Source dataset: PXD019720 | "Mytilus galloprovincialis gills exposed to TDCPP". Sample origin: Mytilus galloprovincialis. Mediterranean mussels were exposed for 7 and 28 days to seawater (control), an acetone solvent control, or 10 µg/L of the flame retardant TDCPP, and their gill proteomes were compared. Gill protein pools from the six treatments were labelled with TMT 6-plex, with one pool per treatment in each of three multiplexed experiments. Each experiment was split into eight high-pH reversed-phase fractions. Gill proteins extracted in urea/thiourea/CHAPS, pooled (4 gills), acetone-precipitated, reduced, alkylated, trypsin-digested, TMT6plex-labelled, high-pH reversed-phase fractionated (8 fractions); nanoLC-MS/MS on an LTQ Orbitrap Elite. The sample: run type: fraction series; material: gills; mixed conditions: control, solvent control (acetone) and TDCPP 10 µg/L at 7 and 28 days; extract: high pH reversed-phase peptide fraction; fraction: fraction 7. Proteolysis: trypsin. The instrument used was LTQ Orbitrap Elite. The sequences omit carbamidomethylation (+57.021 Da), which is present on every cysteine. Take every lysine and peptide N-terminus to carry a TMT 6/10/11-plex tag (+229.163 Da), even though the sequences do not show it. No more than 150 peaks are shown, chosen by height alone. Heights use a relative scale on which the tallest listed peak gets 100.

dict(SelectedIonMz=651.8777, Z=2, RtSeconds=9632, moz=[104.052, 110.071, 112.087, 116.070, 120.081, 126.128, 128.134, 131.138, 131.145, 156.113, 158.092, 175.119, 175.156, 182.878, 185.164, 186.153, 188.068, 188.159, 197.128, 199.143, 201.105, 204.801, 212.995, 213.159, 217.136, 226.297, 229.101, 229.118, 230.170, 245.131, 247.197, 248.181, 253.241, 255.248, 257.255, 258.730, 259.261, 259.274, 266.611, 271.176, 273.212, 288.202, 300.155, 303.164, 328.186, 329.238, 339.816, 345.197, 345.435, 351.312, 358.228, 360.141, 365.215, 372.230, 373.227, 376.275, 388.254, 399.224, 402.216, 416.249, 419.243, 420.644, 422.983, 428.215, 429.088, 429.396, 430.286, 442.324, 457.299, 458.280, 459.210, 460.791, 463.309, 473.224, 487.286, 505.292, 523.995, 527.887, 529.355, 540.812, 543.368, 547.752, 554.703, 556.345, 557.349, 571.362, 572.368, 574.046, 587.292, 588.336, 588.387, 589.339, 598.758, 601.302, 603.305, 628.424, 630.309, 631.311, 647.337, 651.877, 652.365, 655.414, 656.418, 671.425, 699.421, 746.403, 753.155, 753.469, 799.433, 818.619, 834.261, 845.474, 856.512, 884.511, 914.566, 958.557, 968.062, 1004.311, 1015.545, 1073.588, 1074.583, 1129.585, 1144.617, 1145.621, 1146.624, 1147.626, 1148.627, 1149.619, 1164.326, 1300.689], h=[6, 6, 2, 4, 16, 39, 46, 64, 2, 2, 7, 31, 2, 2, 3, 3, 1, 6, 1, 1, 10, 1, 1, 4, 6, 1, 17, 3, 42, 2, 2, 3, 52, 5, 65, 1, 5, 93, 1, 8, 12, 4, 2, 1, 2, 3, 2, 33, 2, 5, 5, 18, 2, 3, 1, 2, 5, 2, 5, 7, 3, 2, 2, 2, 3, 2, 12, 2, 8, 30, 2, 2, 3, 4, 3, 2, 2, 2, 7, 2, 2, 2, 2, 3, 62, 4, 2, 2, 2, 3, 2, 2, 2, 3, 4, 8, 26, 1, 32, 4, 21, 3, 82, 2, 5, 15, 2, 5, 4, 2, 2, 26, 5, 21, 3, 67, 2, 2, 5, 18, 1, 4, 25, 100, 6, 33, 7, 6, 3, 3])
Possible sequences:
1. DIVVPMMLR (99%)
Mods: only the fixed ones; Error: +0.5 ppm; Share of listed intensity explained: 54%; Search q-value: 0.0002; Protein match: Selenide, water dikinase (MGAL_10B046055, A0A8B6EP28); Organism: Mytilus galloprovincialis; Observed mass: 1301.741 Da; Residues the ladder does not order: none
Marked peaks: 104.052 is M immonium; 112.087 is R-17 immonium; 126.128 is reporter ion; 128.134 is reporter ion; 131.138 is reporter ion; 131.145 is reporter ion; 158.092 is y1-17; 175.119 is y1; 185.164 is int IV-28; 197.128 is int VP; 199.143 is int VV; 201.105 is int PM-28; 213.159 is int IV; 217.136 is int ML-28; 229.101 is int PM; 230.170 is tag ion; 245.131 is int ML; 271.176 is y2-17; 288.202 is y2; 345.197 is b1; 360.141 is int PMM; 402.216 is y3-17; 419.243 is y3; 430.286 is a2; 458.280 is b2; 459.210 is int VPMM; 473.224 is int PMML; 529.355 is a3; 557.349 is b3; 628.424 is a4; 630.309 is y5-17; 631.311 is y5-17 13C; 647.337 is y5; 651.877 is p^2; 656.418 is b4; 746.403 is y6; 753.469 is b5; 845.474 is y7; 856.512 is a6; 884.511 is b6; 958.557 is y8; 1015.545 is b7